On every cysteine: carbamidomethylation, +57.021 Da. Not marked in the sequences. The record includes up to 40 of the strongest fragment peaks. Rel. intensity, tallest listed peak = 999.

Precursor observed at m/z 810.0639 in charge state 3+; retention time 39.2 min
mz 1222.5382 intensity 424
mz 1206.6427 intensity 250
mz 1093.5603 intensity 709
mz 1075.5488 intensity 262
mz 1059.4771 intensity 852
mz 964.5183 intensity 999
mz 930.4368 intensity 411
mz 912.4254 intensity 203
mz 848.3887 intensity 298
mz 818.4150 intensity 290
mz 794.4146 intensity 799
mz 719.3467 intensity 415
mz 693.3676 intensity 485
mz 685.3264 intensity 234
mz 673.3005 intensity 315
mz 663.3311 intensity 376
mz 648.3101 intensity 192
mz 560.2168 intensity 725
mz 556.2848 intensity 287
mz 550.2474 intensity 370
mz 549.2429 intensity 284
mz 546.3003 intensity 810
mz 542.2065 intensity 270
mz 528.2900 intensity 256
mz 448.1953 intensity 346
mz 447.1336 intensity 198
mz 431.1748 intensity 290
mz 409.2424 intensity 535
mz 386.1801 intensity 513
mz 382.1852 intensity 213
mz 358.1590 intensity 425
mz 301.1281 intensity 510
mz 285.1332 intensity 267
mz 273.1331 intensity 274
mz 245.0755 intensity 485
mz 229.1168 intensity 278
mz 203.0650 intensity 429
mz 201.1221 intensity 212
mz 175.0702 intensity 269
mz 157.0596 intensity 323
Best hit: SDIDEIKEEYLEGLTFHYVK [secure]
Chemical formula: C111H166N24O37
Error: -6.0 ppm
Intensity explained: 82%
Backbone bonds with an ion: 13 of 19
From protein: Lon protease (lon, A5FG89)
Location: 776-795
Order not fixed by the main ion series: S1-D2, I3-D4, K7-E8, G13-L14, Y18-K20
Fragment assignments:
* 964.5183 = y8
* 1059.4771 = b9
* 546.3003 = y4
* 794.4146 = y6
* 560.2168 = b5
* 1093.5603 = y9
* 409.2424 = y3
* 386.1801 = internal-TFH
* 301.1281 = internal-HY
* 693.3676 = y5
* 245.0755 = internal-DE
* 203.0650 = b2
* 358.1590 = internal-IDE
* 1222.5382 = b10
* 930.4368 = b8
* 550.2474 = internal-KEEY
* 448.1953 = internal-FHY
* 673.3005 = b6
* 431.1748 = b4
* 549.2429 = internal-TFHY
* 229.1168 = internal-DI
* 273.1331 = internal-HY-28
* 542.2065 = b5-18
* 175.0702 = a2
* 285.1332 = internal-FH
* 1075.5488 = y9-18
* 528.2900 = y4-18
* 1206.6427 = y10
* 201.1221 = internal-DI-28
* 912.4254 = b8-18

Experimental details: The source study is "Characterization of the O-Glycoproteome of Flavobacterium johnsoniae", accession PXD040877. Sampled organism(s): Flavobacterium johnsoniae UW101. Conditions of this sample: strain: UW101; material: soluble fraction; extract: SDS-PAGE gel bands, trypsin digest. The digestion used trypsin. MS instrument: Orbitrap Fusion Lumos.